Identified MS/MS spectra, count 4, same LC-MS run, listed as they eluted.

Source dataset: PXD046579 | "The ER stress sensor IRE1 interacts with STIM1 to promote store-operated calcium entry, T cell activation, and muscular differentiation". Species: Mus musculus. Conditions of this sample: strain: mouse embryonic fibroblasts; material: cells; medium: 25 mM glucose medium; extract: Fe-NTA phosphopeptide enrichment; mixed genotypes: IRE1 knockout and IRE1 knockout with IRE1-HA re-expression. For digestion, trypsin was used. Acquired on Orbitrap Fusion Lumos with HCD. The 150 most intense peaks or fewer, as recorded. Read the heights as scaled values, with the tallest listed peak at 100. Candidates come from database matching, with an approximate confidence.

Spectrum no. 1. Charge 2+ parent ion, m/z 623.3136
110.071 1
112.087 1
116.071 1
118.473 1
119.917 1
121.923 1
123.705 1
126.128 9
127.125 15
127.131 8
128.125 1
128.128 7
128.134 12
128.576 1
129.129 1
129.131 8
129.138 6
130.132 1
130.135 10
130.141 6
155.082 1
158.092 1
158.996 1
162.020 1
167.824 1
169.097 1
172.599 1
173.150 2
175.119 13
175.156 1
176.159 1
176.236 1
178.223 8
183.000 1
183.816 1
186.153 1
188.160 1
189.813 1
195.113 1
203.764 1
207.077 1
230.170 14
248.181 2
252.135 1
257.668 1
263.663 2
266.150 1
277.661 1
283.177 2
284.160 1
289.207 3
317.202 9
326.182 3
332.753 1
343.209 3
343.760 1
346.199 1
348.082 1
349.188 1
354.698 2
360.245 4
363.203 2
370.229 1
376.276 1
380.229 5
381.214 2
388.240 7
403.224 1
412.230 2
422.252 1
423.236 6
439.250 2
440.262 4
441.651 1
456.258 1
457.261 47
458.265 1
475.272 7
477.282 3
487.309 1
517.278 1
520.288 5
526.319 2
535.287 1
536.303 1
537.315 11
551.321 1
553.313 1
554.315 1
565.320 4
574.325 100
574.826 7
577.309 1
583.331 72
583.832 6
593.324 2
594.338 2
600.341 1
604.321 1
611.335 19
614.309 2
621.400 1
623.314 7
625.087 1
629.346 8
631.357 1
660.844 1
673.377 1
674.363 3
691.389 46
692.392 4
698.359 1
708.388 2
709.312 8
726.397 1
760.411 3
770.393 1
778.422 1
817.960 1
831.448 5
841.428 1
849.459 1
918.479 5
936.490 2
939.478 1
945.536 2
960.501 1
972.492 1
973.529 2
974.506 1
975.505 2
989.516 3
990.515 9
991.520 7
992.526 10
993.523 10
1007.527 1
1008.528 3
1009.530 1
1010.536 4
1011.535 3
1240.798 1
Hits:
1. [TMT6plex]-SAS[Phospho]PGPPPAR (confidence 98%)
Assigned peaks:
574.325  precursor-H3PO4^2+
457.261  b3-H3PO4
691.389  y7
611.335  b5-H3PO4
127.125  tag reporter
230.170  tag ion
175.119  y1
128.134  tag reporter
537.315  y5
130.135  tag reporter
317.202  b1
126.128  tag reporter
129.131  tag reporter
127.131  tag reporter
709.312  b5
388.240  b2
128.128  tag reporter
574.826  precursor-H3PO4^2+ isotope
623.314  precursor^2+
423.236  y4-NH3
129.138  tag reporter
130.141  tag reporter
520.288  y5-NH3
831.448  y9-H3PO4
360.245  a2
692.392  y7 isotope
440.262  y4
289.207  a1
760.411  y8-H3PO4
674.363  y7-NH3
326.182  y3-NH3
343.209  y3
973.529  b9-H3PO4
594.338  y6
614.309  precursor-H2O^2+
708.388  b6-H3PO4
363.203  int(PPPA)
195.113  int(PP)
577.309  y6-NH3
158.092  y1-NH3
349.188  int(PGPP)
370.229  b2-H2O
155.082  int(PG)
554.315  b4-H3PO4
112.087  imm. R-NH3
422.252  y4-H2O
517.278  int(PGPPPA)
346.199  y7^2+
252.135  int(PGP)
458.265  b3-H3PO4 isotope
169.097  int(PA)
266.150  int(PPA)
130.132  tag reporter
129.129  tag reporter
128.125  tag reporter

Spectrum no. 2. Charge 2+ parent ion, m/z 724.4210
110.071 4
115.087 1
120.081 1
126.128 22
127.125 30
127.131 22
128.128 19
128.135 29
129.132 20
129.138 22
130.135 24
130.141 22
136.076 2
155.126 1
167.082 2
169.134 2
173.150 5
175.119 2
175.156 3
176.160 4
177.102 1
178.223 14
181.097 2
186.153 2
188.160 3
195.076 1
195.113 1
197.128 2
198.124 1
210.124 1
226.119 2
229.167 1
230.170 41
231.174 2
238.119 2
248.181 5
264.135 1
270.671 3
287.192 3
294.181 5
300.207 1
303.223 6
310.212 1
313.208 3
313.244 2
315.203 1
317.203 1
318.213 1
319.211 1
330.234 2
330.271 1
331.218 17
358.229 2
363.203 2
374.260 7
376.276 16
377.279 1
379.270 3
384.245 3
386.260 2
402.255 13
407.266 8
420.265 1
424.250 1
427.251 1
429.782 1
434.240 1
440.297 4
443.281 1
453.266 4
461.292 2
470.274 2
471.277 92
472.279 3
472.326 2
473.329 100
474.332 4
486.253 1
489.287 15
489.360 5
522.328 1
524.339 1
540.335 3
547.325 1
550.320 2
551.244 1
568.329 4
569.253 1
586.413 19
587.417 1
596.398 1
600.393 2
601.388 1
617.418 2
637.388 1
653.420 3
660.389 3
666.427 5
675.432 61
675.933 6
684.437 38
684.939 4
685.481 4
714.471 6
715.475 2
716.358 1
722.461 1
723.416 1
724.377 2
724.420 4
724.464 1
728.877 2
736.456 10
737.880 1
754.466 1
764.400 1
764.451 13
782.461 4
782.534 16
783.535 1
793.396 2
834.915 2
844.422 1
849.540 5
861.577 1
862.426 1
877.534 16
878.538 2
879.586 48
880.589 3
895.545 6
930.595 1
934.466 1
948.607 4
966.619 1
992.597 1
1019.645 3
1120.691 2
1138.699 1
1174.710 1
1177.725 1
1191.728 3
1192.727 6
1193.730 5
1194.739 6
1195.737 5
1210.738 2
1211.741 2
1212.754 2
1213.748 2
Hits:
1. [TMT6plex]-TAS[Phospho]PPVLPK[TMT6plex] (confidence 99%)
Assigned peaks:
473.329  y2
471.277  b3-H3PO4
675.432  precursor-H3PO4^2+
879.586  y6
230.170  tag ion
127.125  tag reporter
128.135  tag reporter
130.135  tag reporter
126.128  tag reporter
127.131  tag reporter
130.141  tag reporter
129.138  tag reporter
129.132  tag reporter
586.413  y3
128.128  tag reporter
331.218  b1
376.276  y1
877.534  b7-H3PO4
782.534  y5
764.451  b6-H3PO4
402.255  b2
407.266  int(PPVL)
374.260  a2
675.933  precursor-H3PO4^2+ isotope
303.223  a1
294.181  int(PPV)
474.332  y2 isotope
440.297  y6^2+
685.481  y4
948.607  y7-H3PO4
568.329  b4-H3PO4
724.420  precursor^2+
384.245  b2-H2O
472.279  b3-H3PO4 isotope
880.589  y6 isotope
1019.645  y8-H3PO4
197.128  int(PV)
231.174  tag ion isotope
169.134  int(PV-CO)
878.538  b7-H3PO4 isotope
310.212  int(PVL)
377.279  y1 isotope
195.113  int(PP)
587.417  y3 isotope
862.426  b6
844.422  b6-H2O
783.535  y5 isotope
569.253  b3
551.244  b3-H2O

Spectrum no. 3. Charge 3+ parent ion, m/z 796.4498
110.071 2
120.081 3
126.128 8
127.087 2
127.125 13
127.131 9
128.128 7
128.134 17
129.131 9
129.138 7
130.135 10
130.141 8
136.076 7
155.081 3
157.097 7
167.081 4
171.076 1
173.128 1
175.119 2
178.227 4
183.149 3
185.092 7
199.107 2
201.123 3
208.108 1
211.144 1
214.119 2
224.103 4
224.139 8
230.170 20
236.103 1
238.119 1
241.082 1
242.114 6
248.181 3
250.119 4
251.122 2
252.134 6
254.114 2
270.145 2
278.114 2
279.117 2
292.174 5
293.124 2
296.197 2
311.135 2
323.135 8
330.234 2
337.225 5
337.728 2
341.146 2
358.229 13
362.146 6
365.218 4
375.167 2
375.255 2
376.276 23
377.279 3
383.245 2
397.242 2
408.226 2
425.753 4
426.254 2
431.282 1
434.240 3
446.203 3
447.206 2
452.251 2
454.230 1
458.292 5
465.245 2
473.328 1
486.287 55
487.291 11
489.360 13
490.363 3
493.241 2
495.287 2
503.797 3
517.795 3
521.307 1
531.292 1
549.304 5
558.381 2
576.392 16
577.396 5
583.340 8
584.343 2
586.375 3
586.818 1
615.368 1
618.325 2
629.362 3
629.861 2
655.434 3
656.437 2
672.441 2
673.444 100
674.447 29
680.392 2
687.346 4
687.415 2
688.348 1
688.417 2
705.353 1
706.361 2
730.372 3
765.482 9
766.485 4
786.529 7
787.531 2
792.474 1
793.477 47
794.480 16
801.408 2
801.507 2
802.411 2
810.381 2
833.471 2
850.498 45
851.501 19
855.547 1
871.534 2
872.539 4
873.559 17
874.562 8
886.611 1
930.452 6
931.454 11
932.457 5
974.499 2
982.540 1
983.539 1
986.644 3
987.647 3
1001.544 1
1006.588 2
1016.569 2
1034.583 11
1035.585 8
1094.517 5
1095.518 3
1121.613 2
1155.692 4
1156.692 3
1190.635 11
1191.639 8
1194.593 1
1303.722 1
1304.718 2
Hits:
1. [TMT6plex]-QQPPLGPSSS[Phospho]LLSLPSLK[TMT6plex] (confidence 95%)
Assigned peaks:
673.444  y4
486.287  b2
793.477  b5
850.498  b6
674.447  y4 isotope
376.276  y1
230.170  tag ion
851.501  b6 isotope
873.559  y6
128.134  tag reporter
794.480  b5 isotope
576.392  y3
489.360  y2
127.125  tag reporter
358.229  b1
1034.583  b8
1190.635  b10-H3PO4
487.291  b2 isotope
130.135  tag reporter
129.131  tag reporter
127.131  tag reporter
765.482  a5
130.141  tag reporter
126.128  tag reporter
1191.639  b10-H3PO4 isotope
583.340  b3
874.562  y6 isotope
1035.585  b8 isotope
157.097  int(PS-CO)
129.138  tag reporter
786.529  y5
128.128  tag reporter
185.092  int(PS)
242.114  int(GPS)
577.396  y3 isotope
337.225  y4^2+
549.304  int(PPLGPS)
458.292  a2
365.218  int(PPLG)
224.103  int(GPS-H2O)
766.485  a5 isotope
167.081  int(PS-H2O)
490.363  y2 isotope
986.644  y7
201.123  int(LS)
377.279  y1 isotope
155.081  int(GP)
655.434  y4-H2O
183.149  int(PL-CO)
987.647  y7 isotope
330.234  a1
680.392  b4
452.251  int(PLGPS)
1006.588  a8
787.531  y5 isotope
1121.613  b9
656.437  y4-H2O isotope
584.343  b3 isotope
833.471  b6-NH3
337.728  y4^2+ isotope
1304.718  b11-H3PO4 isotope
558.381  y3-H2O
127.087  int(GP-CO)
1016.569  b8-H2O
211.144  int(PL)
855.547  y6-H2O
173.128  int(LS-CO)
1303.722  b11-H3PO4

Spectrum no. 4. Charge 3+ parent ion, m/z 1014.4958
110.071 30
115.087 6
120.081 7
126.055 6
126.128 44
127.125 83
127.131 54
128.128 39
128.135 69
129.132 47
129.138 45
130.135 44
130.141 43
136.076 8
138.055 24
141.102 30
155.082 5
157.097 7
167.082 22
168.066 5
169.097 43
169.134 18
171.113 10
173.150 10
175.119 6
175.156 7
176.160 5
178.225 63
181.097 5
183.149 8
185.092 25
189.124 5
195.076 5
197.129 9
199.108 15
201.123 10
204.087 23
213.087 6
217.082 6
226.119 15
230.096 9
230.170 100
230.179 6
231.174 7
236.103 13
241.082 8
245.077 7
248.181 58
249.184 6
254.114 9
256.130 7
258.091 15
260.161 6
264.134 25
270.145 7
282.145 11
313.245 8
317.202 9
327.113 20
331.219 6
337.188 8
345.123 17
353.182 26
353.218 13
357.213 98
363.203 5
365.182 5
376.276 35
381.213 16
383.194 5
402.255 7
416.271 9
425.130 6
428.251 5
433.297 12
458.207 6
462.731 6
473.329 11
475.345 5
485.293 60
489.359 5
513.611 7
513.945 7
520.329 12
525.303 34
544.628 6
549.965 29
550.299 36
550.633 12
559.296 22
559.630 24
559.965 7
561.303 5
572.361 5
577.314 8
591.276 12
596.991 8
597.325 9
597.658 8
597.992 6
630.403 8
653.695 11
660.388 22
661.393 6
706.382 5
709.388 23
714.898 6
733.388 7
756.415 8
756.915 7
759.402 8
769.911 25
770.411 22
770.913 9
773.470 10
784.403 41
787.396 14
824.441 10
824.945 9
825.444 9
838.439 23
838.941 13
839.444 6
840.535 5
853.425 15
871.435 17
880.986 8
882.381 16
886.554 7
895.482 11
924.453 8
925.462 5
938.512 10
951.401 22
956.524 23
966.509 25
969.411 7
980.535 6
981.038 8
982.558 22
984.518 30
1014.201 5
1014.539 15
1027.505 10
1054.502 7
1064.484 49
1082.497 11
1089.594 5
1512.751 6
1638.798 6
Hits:
1. [TMT6plex]-SVS[Phospho]PSDSLPC[Carbamidomethyl]SLAGSPTPSPVPSPAPAGL (confidence 85%)
Assigned peaks:
230.170  tag ion
357.213  y4
127.125  tag reporter
128.135  tag reporter
485.293  b3-H3PO4
127.131  tag reporter
1064.484  b8-H2O
129.132  tag reporter
129.138  tag reporter
130.135  tag reporter
126.128  tag reporter
130.141  tag reporter
784.403  b6-H3PO4
128.128  tag reporter
525.303  y6
984.518  b8-H3PO4
353.182  int(PSPA)
264.134  int(PSP-H2O)
709.388  y8
951.401  b7-H2O
327.113  int(PC[Carbamidomethyl]S-H2O)
871.435  b7-H3PO4
345.123  int(PC[Carbamidomethyl]S)
381.213  int(PSPV)
882.381  b6
226.119  int(PAG)
1082.497  b8
282.145  int(PSP)
171.113  y2-H2O
317.202  b1
416.271  b2
337.188  int(PAPA)
231.174  tag ion isotope
969.411  b7
1054.502  a8
256.130  int(SPA)
260.161  y3
458.207  int(SLPC[Carbamidomethyl])
1512.751  b13-H3PO4
1089.594  y12
428.251  y5
383.194  int(SPTP)
189.124  y2